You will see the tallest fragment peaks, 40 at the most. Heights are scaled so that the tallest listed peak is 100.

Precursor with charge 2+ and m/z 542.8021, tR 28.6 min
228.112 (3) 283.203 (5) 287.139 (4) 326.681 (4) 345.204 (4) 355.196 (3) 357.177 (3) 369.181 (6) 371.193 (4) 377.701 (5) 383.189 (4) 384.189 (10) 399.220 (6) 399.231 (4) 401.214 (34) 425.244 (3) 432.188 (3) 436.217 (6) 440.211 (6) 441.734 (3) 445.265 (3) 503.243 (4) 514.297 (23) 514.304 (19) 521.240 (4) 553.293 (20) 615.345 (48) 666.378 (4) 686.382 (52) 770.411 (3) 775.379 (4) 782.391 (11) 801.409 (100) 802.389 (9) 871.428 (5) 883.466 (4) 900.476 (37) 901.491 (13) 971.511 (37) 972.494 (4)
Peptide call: IAVDATLPER
Certainty: 99%
Modifications: none | Elemental formula: C47H81N13O16 | Calculated monoisotopic mass: 1083.5924 Da | Error: -2.6 ppm | Intensity explained: 72% | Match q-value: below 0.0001 | Protein: Pseudouridine synthase (CCNA_01915, A0A0H3C9F0) | Neutral mass: 1083.590 Da | Residues the ladder does not order: P8-R10
Annotated peaks:
ion	m/z
y(3) +PER	401.21
y(4) +L	514.30
y(5) +T	615.35
y(6) +A	686.38
y(7) +D	801.41
y(8) +V	900.48
y(9) +A	971.51
b(4)	399.22
y(3)-17	384.19
y(8)-18^2	441.73
b(6)-18	553.29
b(7)-18	666.38
int AVDA	357.18

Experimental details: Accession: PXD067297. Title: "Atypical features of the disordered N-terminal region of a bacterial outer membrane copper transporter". The analysed material came from Caulobacter vibrioides NA1000. Experimental condition: strain: NA1000; medium: PYE. The digesting enzyme was trypsin. The instrument used was timsTOF Pro.